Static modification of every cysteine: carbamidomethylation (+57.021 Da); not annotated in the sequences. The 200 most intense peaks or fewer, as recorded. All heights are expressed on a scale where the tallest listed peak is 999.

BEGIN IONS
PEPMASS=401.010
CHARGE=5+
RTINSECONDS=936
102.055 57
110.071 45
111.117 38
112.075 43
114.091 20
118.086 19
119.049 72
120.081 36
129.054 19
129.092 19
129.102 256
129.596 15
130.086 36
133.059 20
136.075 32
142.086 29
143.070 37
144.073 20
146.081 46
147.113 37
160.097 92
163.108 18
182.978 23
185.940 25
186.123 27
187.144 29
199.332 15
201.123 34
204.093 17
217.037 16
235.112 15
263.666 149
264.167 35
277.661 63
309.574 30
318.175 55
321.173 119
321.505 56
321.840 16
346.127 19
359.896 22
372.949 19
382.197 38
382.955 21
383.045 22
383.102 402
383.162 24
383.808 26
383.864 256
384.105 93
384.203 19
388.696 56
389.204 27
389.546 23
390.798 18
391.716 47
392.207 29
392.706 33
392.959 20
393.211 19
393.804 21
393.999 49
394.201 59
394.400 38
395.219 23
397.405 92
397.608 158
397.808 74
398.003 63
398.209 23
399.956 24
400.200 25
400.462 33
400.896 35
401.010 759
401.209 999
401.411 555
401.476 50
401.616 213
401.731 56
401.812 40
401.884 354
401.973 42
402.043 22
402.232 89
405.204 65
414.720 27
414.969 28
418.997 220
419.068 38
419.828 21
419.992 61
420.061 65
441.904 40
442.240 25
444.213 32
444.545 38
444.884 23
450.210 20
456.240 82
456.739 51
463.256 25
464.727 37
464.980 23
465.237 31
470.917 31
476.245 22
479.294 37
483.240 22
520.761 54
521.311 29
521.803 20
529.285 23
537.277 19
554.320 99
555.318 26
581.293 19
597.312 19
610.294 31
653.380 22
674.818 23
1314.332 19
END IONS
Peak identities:
147.113 → y1
318.175 → y3
405.204 → y4
476.245 → y5
388.696 → y8^2
321.173 → y10^3
610.294 → y12^2
674.818 → y13^2
450.210 → y13^3
483.240 → y14^3
554.320 → b4
277.661 → b4^2
653.380 → b5
391.716 → b6^2
456.240 → b7^2
520.761 → b8^2
470.917 → b12^3
129.102 → y1-H2O
130.086 → y1-NH3
397.405 → p-H2O^5
397.608 → p-NH3^5
384.203 → int(FHV)
102.055 → imm. E
110.071 → imm. H
120.081 → imm. F
321.505 → y10^3 iso1
321.840 → y10^3 iso2
397.808 → p-NH3^5 iso1
456.739 → b7^2 iso1
555.318 → b4 iso1
Assignment: LRFHVEEEGKGKDASGNK, 0.99
Backbone bonds with an ion: 11 of 17
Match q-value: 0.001
Protein match: Phosphoglycerate kinase 1 (PGK1, P00558)
Position in protein: 122-139
Measured neutral mass: 2000.014 Da
Residues the ladder does not order: L1-H4, G9-K10, G11-K12, G16-N17

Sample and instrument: Taxon: Homo sapiens. Lysates: urea lysis, methanol/chloroform peptide extraction; supernatants acidified. Reduction/alkylation, Oasis HLB SPE. Nano-LC C18 (Poroshell 50 cm), 95 min gradient, Orbitrap Exploris 480 DDA, stepped HCD. Measurement was carried out with no protease digestion. Source instrument: Orbitrap Exploris 480.